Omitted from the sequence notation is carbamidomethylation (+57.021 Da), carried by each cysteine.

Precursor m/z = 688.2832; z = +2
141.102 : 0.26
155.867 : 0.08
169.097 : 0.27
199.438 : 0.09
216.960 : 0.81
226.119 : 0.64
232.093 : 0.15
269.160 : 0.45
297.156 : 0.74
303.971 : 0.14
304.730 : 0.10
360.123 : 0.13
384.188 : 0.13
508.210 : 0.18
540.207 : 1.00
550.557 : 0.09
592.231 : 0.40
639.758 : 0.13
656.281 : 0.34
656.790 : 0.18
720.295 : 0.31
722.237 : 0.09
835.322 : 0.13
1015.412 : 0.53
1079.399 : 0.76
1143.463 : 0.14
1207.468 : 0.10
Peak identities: y4 (592.231), y5 (720.295), y6 (835.322), y8 (1079.399), y8²⁺ (540.207), y10 (1207.468), y11²⁺ (639.758), b2 (169.097), b3 (226.119), b4 (297.156), b7 (656.281), y8-CH4SO (1015.412), y8-CH4SO²⁺ (508.210), y10-CH4SO (1143.463), a2 (141.102), a4 (269.160), internal PM(+15.99)D (360.123)
Peptide: PAGAPM(+15.99)DQPCCR 75%; PAGAP(+15.99)MDQPCCR 20%
Localization is not certain.
Taxon: Bos taurus

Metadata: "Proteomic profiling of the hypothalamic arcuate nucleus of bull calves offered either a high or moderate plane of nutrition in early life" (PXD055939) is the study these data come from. The analysed material came from Bos taurus. Sample details: material: hypothalamic arcuate nucleus. The enzyme used for digestion was trypsin. Mass spectrometer: Q Exactive HF. Fragmentation method: HCD.